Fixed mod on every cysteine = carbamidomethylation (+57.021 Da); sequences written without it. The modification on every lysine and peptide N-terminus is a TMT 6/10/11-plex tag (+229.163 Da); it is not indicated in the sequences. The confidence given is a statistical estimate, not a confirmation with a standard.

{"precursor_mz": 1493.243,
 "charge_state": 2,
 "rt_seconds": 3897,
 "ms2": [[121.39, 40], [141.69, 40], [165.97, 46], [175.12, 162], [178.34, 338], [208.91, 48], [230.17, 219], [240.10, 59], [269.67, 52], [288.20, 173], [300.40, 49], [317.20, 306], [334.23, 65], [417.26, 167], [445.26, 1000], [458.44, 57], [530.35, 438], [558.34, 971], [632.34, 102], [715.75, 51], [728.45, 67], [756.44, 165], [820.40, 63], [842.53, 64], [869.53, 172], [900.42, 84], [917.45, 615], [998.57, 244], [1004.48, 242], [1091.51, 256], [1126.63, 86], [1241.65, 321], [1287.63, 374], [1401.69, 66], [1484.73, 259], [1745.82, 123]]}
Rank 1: SQLPTLEQDGGTQNPVSSPGMSQELR
P(correct): 99%
Mods: only the fixed ones
Chemical formula: C121[13C]4H206N35[15N]O46S
Theoretical neutral mass: 2984.4712 Da
Share of listed intensity explained: 86%
Protein match: Transcriptional coactivator YAP1 (YAP1, P46937)
Organism: Homo sapiens
Observed mass: 2984.471 Da
Order taken from the database: P4-T5, G10-Q13, P15-V16, G20-M21, S22-E24
Peak annotations: 445.26: b2, 558.34: b3, 917.45: y8, 530.35: a3, 1287.63: y12, 1241.65: b9, 317.20: b1, 1484.73: precursor-NH3(2+), 1091.51: y10, 998.57: b7, 1004.48: y9, 230.17: cleaved tag, 288.20: y2, 869.53: b6, 417.26: a2, 756.44: b5, 175.12: y1, 632.34: y5, 1126.63: b8, 900.42: y8-NH3, 728.45: a5, 1401.69: y13, 820.40: y7

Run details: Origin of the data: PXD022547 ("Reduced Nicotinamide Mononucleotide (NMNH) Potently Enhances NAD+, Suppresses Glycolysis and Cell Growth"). In terms of species, the sample is from Homo sapiens. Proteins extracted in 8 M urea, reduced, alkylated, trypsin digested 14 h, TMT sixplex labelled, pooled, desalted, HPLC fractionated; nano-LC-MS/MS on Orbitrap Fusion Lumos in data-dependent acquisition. Sample conditions: material: cultured cells. Protein cleavage by trypsin. Instrument: Orbitrap Fusion Lumos, HCD.